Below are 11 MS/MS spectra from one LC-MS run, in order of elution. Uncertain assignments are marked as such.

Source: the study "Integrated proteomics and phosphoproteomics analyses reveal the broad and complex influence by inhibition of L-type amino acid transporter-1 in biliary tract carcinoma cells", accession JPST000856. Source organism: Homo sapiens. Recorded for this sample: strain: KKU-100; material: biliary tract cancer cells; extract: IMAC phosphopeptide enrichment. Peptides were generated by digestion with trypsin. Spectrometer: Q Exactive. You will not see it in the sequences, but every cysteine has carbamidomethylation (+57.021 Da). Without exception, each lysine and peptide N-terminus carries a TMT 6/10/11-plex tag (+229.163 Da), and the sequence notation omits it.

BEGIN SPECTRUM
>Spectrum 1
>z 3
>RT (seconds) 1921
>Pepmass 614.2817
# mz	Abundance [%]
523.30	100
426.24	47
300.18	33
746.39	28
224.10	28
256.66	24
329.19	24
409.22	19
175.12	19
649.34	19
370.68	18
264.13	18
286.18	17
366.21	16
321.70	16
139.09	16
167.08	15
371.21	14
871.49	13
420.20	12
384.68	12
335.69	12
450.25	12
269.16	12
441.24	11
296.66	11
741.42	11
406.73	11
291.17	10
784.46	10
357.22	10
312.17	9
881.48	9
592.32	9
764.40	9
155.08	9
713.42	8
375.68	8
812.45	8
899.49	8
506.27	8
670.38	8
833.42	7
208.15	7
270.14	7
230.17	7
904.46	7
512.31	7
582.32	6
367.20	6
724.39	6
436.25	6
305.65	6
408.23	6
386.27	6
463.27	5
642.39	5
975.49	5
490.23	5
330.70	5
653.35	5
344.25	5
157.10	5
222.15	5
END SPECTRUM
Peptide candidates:
- RGS[Phospho]SAAASPGS[Phospho]PPPGR | near certain
Matched peaks: {"155.08": "int PG", "175.12": "y1", "222.15": "b2++", "230.17": "intact tag", "256.66": "b3-H3PO4++", "296.66": "y6-H3PO4++", "300.18": "b4-H3PO4++", "305.65": "b3++", "312.17": "y3-NH3", "329.19": "y3", "335.69": "b5-H3PO4++", "371.21": "b6-H3PO4++", "375.68": "b5-H2O++", "384.68": "b5++", "386.27": "b1", "406.73": "b7-H3PO4++", "408.23": "y4-H2O", "409.22": "y4-NH3", "420.20": "b6++", "426.24": "y4", "450.25": "b8-H3PO4++", "490.23": "b8-H2O++", "506.27": "y5-NH3", "512.31": "b3-H3PO4", "523.30": "y5", "592.32": "y6-H3PO4", "649.34": "y7-H3PO4", "670.38": "b5-H3PO4", "741.42": "b6-H3PO4", "746.39": "y8-H3PO4", "812.45": "b7-H3PO4", "833.42": "y9-H3PO4", "899.49": "b8-H3PO4", "904.46": "y10-H3PO4", "975.49": "y11-H3PO4"}

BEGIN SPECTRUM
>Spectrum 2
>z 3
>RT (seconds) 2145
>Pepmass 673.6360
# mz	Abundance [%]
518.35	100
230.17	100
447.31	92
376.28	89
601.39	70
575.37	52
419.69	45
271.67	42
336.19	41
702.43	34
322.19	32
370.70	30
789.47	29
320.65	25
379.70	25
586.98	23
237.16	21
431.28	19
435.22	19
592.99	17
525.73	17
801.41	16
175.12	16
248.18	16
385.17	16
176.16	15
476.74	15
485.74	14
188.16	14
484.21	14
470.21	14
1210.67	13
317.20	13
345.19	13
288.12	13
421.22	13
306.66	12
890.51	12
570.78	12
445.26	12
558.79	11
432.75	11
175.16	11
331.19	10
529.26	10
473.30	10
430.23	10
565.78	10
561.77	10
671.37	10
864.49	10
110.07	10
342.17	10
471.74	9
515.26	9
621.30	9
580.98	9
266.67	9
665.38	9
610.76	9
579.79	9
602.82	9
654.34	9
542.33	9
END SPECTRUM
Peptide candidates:
- SRS[Phospho]ES[Phospho]ETSTM[Oxidation]AAK | very likely
Matched peaks: {"230.17": "intact tag", "237.16": "b2++", "271.67": "b3-H3PO4++", "317.20": "b1", "320.65": "b3++", "336.19": "b4-H3PO4++", "376.28": "y1", "385.17": "b4++", "419.69": "b5-H3PO4++", "447.31": "y2", "473.30": "b2", "484.21": "b6-H3PO4++", "518.35": "y3", "542.33": "b3-H3PO4", "601.39": "y4-CH4SO", "665.38": "y4", "671.37": "b4-H3PO4", "702.43": "y5-CH4SO", "789.47": "y6-CH4SO", "890.51": "y7-CH4SO"}

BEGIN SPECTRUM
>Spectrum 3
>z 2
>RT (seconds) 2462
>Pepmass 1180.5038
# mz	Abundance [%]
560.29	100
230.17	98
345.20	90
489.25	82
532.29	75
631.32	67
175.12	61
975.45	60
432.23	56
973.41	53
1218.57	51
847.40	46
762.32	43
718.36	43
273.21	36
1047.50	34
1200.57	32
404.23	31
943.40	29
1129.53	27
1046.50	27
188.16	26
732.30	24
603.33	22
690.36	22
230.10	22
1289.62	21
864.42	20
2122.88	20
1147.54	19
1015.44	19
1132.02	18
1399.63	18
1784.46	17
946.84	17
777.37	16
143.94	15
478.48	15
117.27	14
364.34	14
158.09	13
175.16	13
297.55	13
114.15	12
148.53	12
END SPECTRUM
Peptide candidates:
- DSGAASEQATAAPNPCSSSS[Phospho]R | toss-up
- DSGAASEQATAAPNPCS[Phospho]SSSR | long shot
- DSGAASEQATAAPNPCSS[Phospho]SSR | long shot
- DSGAASEQATAAPNPCSSS[Phospho]SR | long shot
Too few site-determining ions to place the modification firmly.
Matched peaks (best match): {"158.09": "y1-NH3", "175.12": "y1", "230.17": "intact tag", "345.20": "b1", "404.23": "a2", "432.23": "b2", "489.25": "b3", "532.29": "a4", "560.29": "b4", "603.33": "a5", "631.32": "b5", "690.36": "a6", "718.36": "b6", "762.32": "y7-H3PO4", "847.40": "b7", "973.41": "y9-H3PO4", "975.45": "b8", "1046.50": "b9", "1047.50": "b9 M+1", "1129.53": "b10-H2O", "1147.54": "b10", "1200.57": "b11-H2O", "1218.57": "b11", "1289.62": "b12"}

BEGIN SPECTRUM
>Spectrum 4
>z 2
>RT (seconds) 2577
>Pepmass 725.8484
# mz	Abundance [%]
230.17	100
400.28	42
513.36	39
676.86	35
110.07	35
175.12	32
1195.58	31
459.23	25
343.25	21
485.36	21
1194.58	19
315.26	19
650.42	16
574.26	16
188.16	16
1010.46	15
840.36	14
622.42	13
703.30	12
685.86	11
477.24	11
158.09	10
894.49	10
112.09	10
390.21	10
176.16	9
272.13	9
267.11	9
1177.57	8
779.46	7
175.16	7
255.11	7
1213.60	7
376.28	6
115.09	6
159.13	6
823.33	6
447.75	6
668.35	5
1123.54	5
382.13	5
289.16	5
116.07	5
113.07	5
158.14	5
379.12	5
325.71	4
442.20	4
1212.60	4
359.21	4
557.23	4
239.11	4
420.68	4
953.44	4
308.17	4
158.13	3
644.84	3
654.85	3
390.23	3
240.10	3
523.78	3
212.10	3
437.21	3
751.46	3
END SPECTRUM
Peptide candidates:
- LGIHEDS[Phospho]TNR | very likely
Matched peaks: {"110.07": "imm. H", "112.09": "imm. R-NH3", "158.09": "y1-NH3", "175.12": "y1", "230.17": "intact tag", "239.11": "int HE-CO", "267.11": "int HE", "272.13": "y2-NH3", "289.16": "y2", "308.17": "int GIH", "315.26": "a1", "343.25": "b1", "382.13": "int HED", "390.21": "y3", "390.23": "b5++", "400.28": "b2", "420.68": "y7-H3PO4++", "437.21": "int GIHE", "447.75": "b6++", "459.23": "y4-H3PO4", "485.36": "a3", "513.36": "b3", "574.26": "y5-H3PO4", "622.42": "a4", "650.42": "b4", "676.86": "precursor-H3PO4++", "703.30": "y6-H3PO4", "751.46": "a5", "779.46": "b5", "840.36": "y7-H3PO4", "894.49": "b6", "953.44": "y8-H3PO4", "1010.46": "y9-H3PO4"}

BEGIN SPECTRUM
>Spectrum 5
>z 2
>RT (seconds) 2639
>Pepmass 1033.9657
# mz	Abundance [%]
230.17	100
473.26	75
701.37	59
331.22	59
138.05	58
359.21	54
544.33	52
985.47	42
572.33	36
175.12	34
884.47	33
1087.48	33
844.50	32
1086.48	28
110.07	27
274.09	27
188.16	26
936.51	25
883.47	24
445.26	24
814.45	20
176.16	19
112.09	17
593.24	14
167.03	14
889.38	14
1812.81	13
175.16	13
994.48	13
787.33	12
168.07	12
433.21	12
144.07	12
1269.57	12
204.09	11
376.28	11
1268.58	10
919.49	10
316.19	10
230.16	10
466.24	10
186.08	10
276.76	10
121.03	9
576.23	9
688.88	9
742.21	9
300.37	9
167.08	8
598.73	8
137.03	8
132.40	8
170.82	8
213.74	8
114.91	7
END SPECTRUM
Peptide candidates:
- ENVELS[Phospho]PTTGHCNSGR | near certain
Matched peaks: {"110.07": "imm. H", "112.09": "imm. R-NH3", "175.12": "y1", "230.17": "intact tag", "331.22": "a1", "359.21": "b1", "433.21": "y4", "445.26": "a2", "473.26": "b2", "544.33": "a3", "572.33": "b3", "593.24": "y5", "701.37": "b4", "787.33": "y7", "814.45": "b5", "883.47": "b6-H3PO4", "1086.48": "y10", "1087.48": "y10 M+1", "1268.58": "y12-H3PO4"}

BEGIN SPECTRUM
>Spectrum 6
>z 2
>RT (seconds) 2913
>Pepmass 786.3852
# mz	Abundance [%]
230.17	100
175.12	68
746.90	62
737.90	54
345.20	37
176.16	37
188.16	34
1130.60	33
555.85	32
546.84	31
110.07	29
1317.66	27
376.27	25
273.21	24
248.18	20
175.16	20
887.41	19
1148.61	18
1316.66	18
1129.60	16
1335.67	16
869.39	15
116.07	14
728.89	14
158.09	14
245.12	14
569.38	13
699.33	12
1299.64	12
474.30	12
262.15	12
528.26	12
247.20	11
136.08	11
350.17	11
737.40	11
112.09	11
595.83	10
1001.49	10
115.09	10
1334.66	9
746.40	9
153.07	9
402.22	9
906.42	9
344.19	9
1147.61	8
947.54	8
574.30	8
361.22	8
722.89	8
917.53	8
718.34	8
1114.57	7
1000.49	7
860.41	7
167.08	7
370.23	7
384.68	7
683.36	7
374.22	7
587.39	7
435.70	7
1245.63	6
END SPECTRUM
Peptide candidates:
- DGGS[Phospho]GNSTIIVSR | likely
- DGGSGNST[Phospho]IIVSR | long shot
- DGGSGNS[Phospho]TIIVSR | long shot
Too few site-determining ions to place the modification firmly.
Matched peaks (best match): {"112.09": "imm. R-NH3", "158.09": "y1-NH3", "175.12": "y1", "230.17": "intact tag", "245.12": "y2-NH3", "262.15": "y2", "344.19": "y3-NH3", "345.20": "b1", "361.22": "y3", "374.22": "a2", "402.22": "b2", "474.30": "y4", "528.26": "b4-H3PO4", "569.38": "y5-H2O", "587.39": "y5", "699.33": "b6-H3PO4", "737.40": "precursor-H3PO4++", "887.41": "b8-H3PO4", "1000.49": "b9-H3PO4", "1129.60": "y12-H3PO4"}

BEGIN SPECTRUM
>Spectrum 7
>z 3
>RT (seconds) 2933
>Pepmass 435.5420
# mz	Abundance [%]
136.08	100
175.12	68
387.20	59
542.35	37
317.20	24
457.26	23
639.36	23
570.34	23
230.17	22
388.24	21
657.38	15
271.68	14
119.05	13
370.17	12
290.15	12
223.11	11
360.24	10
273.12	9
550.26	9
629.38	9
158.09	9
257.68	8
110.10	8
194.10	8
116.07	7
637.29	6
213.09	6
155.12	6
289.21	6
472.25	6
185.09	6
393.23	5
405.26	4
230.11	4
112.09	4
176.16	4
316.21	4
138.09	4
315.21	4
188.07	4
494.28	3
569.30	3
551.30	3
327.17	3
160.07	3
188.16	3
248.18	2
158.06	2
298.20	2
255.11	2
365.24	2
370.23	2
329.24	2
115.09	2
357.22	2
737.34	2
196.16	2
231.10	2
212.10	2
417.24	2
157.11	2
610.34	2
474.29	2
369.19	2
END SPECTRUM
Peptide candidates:
- SAS[Phospho]LSYPDR | near certain
Matched peaks: {"112.09": "imm. R-NH3", "136.08": "imm. Y", "157.11": "y1-H2O", "158.09": "y1-NH3", "175.12": "y1", "185.09": "int PD-CO", "194.10": "y3++", "213.09": "int PD", "230.17": "intact tag", "273.12": "y2-NH3", "289.21": "a1", "290.15": "y2", "317.20": "b1", "360.24": "a2", "369.19": "y3-H2O", "370.17": "y3-NH3", "370.23": "b2-H2O", "387.20": "y3", "388.24": "b2", "457.26": "b3-H3PO4", "550.26": "y4", "570.34": "b4-H3PO4", "637.29": "y5", "657.38": "b5-H3PO4", "737.34": "b5-H2O"}

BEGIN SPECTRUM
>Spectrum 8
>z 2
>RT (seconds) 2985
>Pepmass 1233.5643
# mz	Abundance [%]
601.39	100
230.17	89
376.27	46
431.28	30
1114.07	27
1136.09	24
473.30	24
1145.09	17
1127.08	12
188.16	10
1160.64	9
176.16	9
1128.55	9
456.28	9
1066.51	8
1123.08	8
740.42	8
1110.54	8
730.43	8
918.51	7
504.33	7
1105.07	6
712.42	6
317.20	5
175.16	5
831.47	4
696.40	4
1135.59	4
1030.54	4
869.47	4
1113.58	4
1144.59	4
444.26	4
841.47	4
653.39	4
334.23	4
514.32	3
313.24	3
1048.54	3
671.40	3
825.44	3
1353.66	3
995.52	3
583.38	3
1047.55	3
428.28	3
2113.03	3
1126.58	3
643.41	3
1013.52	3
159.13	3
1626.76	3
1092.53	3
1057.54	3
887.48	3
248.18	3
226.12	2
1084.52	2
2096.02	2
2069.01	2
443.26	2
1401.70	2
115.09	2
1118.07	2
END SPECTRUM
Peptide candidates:
- SRPTS[Phospho]EGS[Phospho]DIESTEPQK | very likely
Matched peaks: {"226.12": "int PQ", "230.17": "intact tag", "317.20": "b1", "376.27": "y1", "456.28": "b2-NH3", "473.30": "b2", "504.33": "y2", "583.38": "y3-H2O", "601.39": "y3", "643.41": "a4", "653.39": "b4-H2O", "671.40": "b4", "712.42": "y4-H2O", "730.43": "y4", "740.42": "b5-H3PO4", "831.47": "y5", "869.47": "b6-H3PO4", "918.51": "y6", "1047.55": "y7", "1160.64": "y8", "1401.70": "y11-H3PO4"}

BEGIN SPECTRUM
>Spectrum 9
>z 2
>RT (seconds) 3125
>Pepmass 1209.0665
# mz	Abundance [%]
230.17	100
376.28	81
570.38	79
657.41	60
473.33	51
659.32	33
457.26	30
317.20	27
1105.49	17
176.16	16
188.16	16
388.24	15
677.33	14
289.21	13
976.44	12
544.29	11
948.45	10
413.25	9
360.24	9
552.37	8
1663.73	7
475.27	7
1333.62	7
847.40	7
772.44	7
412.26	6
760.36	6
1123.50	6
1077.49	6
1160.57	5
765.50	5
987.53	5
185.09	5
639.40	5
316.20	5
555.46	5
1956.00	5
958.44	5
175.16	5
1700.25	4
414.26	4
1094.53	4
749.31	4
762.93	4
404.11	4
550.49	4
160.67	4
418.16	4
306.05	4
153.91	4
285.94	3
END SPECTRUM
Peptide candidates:
- SASSDT[Phospho]SEELNSQDSPPK | toss-up
- SASSDTS[Phospho]EELNSQDSPPK | long shot
Too few site-determining ions to place the modification firmly.
Matched peaks (best match): {"185.09": "int SP", "230.17": "intact tag", "289.21": "a1", "317.20": "b1", "360.24": "a2", "376.28": "y1", "388.24": "b2", "418.16": "int SQDS", "457.26": "b3-H2O", "473.33": "y2", "475.27": "b3", "544.29": "b4-H2O", "552.37": "y3-H2O", "570.38": "y3", "639.40": "y4-H2O", "657.41": "y4", "659.32": "b5-H2O", "677.33": "b5", "760.36": "b6-H3PO4", "772.44": "y5", "847.40": "b7-H3PO4", "976.44": "b8-H3PO4", "987.53": "y7", "1105.49": "b9-H3PO4"}

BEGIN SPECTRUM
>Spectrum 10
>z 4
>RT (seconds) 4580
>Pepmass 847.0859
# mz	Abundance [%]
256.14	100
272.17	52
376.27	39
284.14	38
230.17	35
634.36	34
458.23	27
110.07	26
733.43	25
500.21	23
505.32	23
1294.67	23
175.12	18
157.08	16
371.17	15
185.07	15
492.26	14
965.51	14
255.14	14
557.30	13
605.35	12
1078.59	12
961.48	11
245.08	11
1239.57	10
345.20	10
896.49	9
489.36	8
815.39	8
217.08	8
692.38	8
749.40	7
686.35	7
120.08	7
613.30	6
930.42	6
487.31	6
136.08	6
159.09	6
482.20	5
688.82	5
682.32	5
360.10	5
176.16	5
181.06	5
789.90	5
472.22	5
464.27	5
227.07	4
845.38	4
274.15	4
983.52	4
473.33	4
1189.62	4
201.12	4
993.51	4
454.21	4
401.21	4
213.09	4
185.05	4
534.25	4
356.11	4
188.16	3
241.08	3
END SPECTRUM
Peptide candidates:
- DFLSGPDYDHVTGS[Phospho]DS[Phospho]EDEDEEVGEPR | toss-up
- DFLSGPDYDHVT[Phospho]GSDS[Phospho]EDEDEEVGEPR | long shot
- DFLSGPDYDHVT[Phospho]GS[Phospho]DSEDEDEEVGEPR | long shot
Too few site-determining ions to place the modification firmly.
Matched peaks (best match): {"110.07": "imm. H", "120.08": "imm. F", "136.08": "imm. Y", "175.12": "y1", "230.17": "intact tag", "255.14": "y2-NH3", "272.17": "y2", "345.20": "b1", "360.10": "int DED", "401.21": "y3", "458.23": "y4", "464.27": "a2", "492.26": "b2", "557.30": "y5", "605.35": "b3", "686.35": "y6", "688.82": "b10++", "692.38": "b4", "749.40": "b5", "815.39": "y7", "930.42": "y8", "961.48": "b7", "1239.57": "b9"}

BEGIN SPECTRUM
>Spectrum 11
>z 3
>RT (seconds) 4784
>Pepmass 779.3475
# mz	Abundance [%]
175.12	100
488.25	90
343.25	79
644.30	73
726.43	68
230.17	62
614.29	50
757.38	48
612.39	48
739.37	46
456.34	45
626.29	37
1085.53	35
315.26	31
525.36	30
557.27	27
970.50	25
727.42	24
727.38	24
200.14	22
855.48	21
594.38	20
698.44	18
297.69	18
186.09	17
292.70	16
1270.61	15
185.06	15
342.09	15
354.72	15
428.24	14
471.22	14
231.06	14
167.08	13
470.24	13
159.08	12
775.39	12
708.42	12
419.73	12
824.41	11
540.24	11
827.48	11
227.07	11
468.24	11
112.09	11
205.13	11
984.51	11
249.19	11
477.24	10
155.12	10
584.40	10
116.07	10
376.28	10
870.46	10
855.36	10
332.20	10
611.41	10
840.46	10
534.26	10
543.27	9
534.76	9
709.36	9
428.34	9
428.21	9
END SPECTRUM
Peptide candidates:
- LLS[Phospho]SNEDDANILSS[Phospho]PTDR | likely
- LLSS[Phospho]NEDDANILSS[Phospho]PTDR | long shot
Too few site-determining ions to place the modification firmly.
Matched peaks (best match): {"112.09": "imm. R-NH3", "175.12": "y1", "186.09": "int AN", "230.17": "intact tag", "231.06": "int DD", "315.26": "a1", "343.25": "b1", "428.34": "a2", "456.34": "b2", "470.24": "y4-H2O", "471.22": "y4-NH3", "488.25": "y4", "525.36": "b3-H3PO4", "557.27": "y5-H3PO4", "612.39": "b4-H3PO4", "644.30": "y6-H3PO4", "726.43": "b5-H3PO4", "757.38": "y7-H3PO4", "824.41": "b5", "855.36": "y7", "855.48": "b6-H3PO4", "870.46": "y8-H3PO4", "970.50": "b7-H3PO4", "984.51": "y9-H3PO4", "1085.53": "b8-H3PO4", "1270.61": "b10-H3PO4"}